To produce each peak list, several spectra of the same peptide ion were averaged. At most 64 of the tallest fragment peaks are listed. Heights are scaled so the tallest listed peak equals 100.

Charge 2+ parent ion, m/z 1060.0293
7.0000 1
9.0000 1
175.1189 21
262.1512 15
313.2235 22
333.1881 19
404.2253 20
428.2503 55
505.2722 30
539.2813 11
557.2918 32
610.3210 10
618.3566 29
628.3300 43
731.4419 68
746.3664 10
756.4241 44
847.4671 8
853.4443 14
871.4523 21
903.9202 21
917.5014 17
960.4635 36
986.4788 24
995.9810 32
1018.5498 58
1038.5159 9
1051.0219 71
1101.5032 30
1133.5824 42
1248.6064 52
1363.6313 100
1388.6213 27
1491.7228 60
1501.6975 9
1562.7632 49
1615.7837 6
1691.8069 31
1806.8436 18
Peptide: KAIDEAKDDDTADILTAASR (0.99)
Molecular formula: C87H147N25O36
Explained intensity: 98%
Residues the ladder does not order: A12-D13
Annotation:
y1 175.1189
y2 262.1512
y3 333.1881
y4 404.2253
y5 505.2722
y6 618.3566
y7 731.4419
y9 917.5014
y10 1018.5498
y11 1133.5824
y12 1248.6064
y13 1363.6313
y14 1491.7228
y14++ 746.3664
y15 1562.7632
y16 1691.8069
y17 1806.8436
y17++ 903.9202
y18++ 960.4635
y19++ 995.9810
b3 313.2235
b4 428.2503
b5 557.2918
b6 628.3300
b7 756.4241
b8 871.4523
b9 986.4788
b10 1101.5032
b13 1388.6213
b14 1501.6975
b5-H2O 539.2813
b6-H2O 610.3210
b8-H2O 853.4443
precursor-H2O++ 1051.0219

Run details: Species: Escherichia coli. Frag. method: HCD.